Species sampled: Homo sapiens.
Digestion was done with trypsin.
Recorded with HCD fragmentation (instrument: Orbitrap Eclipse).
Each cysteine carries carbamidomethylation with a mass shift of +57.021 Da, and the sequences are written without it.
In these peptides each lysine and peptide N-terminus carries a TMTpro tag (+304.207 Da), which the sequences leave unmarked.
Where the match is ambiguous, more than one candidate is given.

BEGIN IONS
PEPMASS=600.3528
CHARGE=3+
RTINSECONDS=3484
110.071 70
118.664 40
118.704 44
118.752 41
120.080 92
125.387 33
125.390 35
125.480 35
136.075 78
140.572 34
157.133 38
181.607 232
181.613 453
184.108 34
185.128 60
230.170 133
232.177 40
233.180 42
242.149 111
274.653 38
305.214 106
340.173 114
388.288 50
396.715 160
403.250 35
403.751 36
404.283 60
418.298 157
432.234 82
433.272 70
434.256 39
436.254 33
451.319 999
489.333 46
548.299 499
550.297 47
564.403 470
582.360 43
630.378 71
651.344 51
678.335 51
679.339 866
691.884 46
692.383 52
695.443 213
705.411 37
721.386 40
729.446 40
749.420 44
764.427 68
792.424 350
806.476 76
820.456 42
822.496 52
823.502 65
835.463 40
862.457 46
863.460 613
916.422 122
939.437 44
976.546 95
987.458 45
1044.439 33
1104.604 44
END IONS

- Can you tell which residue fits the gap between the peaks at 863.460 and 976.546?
  Delta = 113.086; match: leucine or isoleucine (L/I) (residue mass 113.084).

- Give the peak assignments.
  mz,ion
451.319,y1
564.403,y2
695.443,y3
823.502,y4
433.272,b1
548.299,b2
679.339,b3
792.424,b4
863.460,b5
976.546,b6
1104.604,b7
806.476,y4-NH3
651.344,a3
764.427,a4
835.463,a5
157.133,internal LA-CO
185.128,internal LA
242.149,internal LQ
305.214,cleaved tag

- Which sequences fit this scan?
  QDMLALQMIK [confident]

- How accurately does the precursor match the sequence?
  Against the calculated m/z of 600.3520, the error is +1.3 ppm.